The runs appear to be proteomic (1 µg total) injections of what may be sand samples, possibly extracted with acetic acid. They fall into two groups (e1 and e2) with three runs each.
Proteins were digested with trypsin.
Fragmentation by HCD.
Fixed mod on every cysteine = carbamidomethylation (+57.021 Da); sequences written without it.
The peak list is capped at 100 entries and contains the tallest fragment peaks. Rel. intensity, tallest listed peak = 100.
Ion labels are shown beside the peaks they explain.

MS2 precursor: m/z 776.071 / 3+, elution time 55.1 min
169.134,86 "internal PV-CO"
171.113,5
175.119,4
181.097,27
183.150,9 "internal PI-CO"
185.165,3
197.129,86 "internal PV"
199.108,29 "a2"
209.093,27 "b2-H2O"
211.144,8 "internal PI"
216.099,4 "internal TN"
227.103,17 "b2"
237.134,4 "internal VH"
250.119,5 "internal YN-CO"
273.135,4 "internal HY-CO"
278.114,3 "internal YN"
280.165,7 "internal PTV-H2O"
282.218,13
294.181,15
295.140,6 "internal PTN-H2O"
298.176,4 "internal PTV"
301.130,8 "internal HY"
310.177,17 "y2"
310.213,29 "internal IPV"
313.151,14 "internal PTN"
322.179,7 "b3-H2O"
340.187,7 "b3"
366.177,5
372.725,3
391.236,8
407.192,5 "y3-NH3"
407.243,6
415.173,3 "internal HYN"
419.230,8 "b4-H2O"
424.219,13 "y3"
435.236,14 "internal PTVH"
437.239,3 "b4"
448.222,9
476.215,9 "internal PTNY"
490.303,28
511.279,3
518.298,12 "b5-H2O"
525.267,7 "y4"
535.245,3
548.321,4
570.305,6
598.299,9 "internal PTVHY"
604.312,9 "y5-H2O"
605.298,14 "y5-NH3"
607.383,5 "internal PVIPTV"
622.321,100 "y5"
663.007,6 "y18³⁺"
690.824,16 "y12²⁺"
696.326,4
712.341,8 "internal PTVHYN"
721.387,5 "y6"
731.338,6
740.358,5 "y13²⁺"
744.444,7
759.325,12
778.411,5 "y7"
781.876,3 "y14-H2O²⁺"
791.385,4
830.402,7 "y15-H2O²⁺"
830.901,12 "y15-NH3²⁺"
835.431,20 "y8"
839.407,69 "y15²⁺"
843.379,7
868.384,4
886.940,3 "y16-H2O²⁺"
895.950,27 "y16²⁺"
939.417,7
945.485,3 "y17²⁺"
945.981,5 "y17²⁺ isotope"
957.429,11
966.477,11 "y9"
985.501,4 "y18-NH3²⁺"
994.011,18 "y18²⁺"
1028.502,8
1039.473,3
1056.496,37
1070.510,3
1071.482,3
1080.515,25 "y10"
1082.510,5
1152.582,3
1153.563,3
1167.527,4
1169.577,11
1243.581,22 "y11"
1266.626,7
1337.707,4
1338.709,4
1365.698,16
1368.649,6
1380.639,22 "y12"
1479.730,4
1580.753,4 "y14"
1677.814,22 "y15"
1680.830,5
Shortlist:
#1 EPIPVIPTVHYNMGGVPTNYK, 99%
Mods: none | Formula: C107H164N26O30S